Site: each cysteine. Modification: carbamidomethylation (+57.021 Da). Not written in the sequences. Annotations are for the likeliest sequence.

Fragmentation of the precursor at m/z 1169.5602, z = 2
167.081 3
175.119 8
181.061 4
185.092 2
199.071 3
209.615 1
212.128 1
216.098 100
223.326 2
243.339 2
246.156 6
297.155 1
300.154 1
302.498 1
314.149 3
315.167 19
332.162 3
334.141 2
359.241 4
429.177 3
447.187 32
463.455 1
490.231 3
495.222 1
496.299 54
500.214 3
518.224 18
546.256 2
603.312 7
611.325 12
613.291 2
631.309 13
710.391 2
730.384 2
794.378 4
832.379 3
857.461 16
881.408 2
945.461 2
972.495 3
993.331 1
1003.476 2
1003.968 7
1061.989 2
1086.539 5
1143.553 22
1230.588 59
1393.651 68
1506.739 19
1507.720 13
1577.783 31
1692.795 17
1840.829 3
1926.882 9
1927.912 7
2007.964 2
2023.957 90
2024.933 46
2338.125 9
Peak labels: y1 at 175.119; y2 at 246.156; y3 at 359.241; y4 at 496.299; y5 at 611.325; y6 at 710.391; y7 at 857.461; y8 at 972.495; y9 at 1086.539; y10 at 1143.553; y11 at 1230.588; y12 at 1393.651; y13 at 1506.739; y14 at 1577.783; y15 at 1692.795; y17 at 1926.882; y18 at 2023.957; b2 at 216.098; b3 at 315.167; b8 at 832.379; b9 at 945.461; y18-H2O^2 at 1003.476; y18-NH3^2 at 1003.968; b2-NH3 at 199.071; b3-H2O at 297.155; prec at 2338.125; internal-PS-H2O at 167.081; internal-PS at 185.092; internal-DAL at 300.154; internal-PSF-H2O at 314.149; internal-PSF at 332.162; internal-FDA at 334.141; internal-PSFD at 447.187; internal-PSFDA at 518.224; internal-PSFDAL at 631.309
Candidate sequences:
1. SQVPSFDALYSGNDFVDHLAR, 0.99
Mods: none; Share of listed intensity explained: 85%; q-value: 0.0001; Protein: Nicotinamide-nucleotide adenylyltransferase (NVIE_022370, A0A060HM07); Position in protein: 97-117; Organism: Nitrososphaera viennensis; Order taken from the database: S1-Q2, S5-F6

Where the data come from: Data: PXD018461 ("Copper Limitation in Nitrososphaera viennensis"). Origin (species): Nitrososphaera viennensis EN76. Recorded for this sample: strain: EN76; material: cells; treatment: copper limitation (TETA chelator); time: 13 days; extract: TRIzol protein extract. Peptides were produced with trypsin as the protease. Mass spectrometer: Q Exactive Plus. Charge deconvolution was applied to those fragments whose charge was readable.